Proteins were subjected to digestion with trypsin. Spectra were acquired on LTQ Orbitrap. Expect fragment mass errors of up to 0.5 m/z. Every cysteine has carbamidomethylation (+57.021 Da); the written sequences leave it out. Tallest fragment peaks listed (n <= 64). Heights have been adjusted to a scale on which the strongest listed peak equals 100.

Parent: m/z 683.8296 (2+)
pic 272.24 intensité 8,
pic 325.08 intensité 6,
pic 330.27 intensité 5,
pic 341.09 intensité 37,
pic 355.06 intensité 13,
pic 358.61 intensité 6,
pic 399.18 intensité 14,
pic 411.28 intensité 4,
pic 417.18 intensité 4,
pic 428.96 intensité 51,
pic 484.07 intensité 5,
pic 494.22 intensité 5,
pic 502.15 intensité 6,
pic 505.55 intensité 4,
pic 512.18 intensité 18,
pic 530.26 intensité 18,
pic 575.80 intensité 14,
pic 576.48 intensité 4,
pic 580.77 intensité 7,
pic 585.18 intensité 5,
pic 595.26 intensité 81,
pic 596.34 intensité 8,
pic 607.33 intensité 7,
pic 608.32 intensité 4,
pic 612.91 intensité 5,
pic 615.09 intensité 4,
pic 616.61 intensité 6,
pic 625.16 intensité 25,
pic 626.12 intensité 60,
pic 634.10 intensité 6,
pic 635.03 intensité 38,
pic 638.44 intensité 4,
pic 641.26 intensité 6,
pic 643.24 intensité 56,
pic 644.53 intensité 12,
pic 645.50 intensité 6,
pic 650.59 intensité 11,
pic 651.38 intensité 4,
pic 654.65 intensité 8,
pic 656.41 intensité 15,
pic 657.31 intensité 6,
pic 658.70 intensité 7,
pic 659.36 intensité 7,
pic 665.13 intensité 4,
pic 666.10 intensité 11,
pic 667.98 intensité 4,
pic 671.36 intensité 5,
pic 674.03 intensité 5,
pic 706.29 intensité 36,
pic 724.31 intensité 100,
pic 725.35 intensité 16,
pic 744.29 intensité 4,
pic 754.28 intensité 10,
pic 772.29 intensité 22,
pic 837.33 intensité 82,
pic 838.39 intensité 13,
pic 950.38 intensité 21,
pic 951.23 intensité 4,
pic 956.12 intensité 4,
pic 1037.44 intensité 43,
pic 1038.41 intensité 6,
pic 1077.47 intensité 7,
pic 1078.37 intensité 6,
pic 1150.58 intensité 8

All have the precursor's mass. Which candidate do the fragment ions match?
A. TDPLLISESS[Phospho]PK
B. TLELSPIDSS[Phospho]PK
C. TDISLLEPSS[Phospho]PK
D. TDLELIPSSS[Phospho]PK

C
Compare the matched b and y ions: 4 for A, 7 for B, 14 for C and 7 for D.

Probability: 95%
Fragment matches: 330.27 = b3 | 399.18 = b4-H2O | 417.18 = b4 | 502.15 = a5 | 512.18 = b5-H2O | 530.26 = b5 | 575.80 = y10++ | 595.26 = y5 | 596.34 = y5 isotope | 635.03 = p-H3PO4++ | 643.24 = b6 | 724.31 = y6 | 725.35 = y6 isotope | 754.28 = b7-H2O | 772.29 = b7 | 837.33 = y7 | 838.39 = y7 isotope | 950.38 = y8 | 951.23 = y8 isotope | 1037.44 = y9 | 1038.41 = y9 isotope | 1150.58 = y10